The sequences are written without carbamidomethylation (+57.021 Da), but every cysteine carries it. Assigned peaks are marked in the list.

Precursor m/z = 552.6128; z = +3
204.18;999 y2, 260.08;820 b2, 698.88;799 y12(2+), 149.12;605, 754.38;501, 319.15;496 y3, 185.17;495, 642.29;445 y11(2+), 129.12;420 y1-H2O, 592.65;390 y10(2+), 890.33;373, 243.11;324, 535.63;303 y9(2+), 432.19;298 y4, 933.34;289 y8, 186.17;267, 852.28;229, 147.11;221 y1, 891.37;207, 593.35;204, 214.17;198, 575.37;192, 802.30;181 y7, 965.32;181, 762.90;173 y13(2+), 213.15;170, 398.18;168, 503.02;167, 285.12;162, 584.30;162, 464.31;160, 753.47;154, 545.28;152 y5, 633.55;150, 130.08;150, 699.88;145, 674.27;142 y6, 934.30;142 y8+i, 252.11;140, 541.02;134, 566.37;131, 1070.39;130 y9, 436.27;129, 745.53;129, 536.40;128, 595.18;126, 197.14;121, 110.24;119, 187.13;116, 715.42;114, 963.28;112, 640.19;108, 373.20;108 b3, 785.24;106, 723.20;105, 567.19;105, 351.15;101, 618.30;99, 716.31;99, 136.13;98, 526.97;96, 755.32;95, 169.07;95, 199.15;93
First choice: MQIVNHMQEIIDGK - near certain
Modified residues: none
Molecular formula: C70H118N20O22S2
Calculated mass: 1654.8171 Da
Error: -0.3 ppm
Intensity explained: 45%
Cleavages seen: 13 of 13
Stretches of unproven order: none

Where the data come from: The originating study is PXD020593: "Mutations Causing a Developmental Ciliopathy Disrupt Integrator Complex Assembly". The study's record names Drosophila melanogaster and Homo sapiens. Conditions of this sample: strain: S2. The proteins underwent trypsin digestion. Acquisition instrument: Orbitrap Fusion. MS2 resolution: low (0.5 m/z tolerance).